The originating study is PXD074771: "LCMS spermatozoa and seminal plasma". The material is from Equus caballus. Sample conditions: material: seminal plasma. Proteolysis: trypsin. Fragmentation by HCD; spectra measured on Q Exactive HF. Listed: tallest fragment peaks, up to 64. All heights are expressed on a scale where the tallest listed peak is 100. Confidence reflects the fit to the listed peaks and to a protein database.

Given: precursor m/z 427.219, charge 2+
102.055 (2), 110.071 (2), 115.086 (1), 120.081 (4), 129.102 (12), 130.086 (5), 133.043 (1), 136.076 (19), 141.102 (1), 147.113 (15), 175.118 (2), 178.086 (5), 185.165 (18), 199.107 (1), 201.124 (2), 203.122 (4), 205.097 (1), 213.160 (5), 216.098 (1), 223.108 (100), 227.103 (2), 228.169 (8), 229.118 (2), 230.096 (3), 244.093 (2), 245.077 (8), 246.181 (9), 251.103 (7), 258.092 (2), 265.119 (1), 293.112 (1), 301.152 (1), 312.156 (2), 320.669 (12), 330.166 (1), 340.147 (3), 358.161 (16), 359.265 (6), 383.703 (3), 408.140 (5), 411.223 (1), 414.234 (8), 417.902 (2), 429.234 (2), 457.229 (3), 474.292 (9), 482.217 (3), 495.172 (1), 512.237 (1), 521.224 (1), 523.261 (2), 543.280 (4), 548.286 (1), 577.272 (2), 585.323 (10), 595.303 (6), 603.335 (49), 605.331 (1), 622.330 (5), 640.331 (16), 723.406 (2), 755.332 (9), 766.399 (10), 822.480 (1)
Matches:
* SYEDLVK (99%)
Explained intensity: 73% | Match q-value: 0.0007 | From protein: Amine oxidase (LOC100147151, F7CWC8) | Observed mass: 852.423 Da | Specificity: one end was not made by the enzyme | Residues the ladder does not order: none
Matched peaks:
immonium E: 102.055
y1-H2O: 129.102
y1-NH3: 130.086
immonium Y: 136.076
y1: 147.113
int LV-CO: 185.165
int DL-CO: 201.124
int LV: 213.160
a2: 223.108
y2-H2O: 228.169
int DL: 229.118
int ED: 245.077
y2: 246.181
b2: 251.103
int YE-CO: 265.119
int YE: 293.112
int EDL: 358.161
y3: 359.265
y6++: 383.703
int YED: 408.140
int EDLV: 457.229
y4: 474.292
b4: 495.172
int YEDL: 521.224
y5-H2O: 585.323
y5: 603.335
y6: 766.399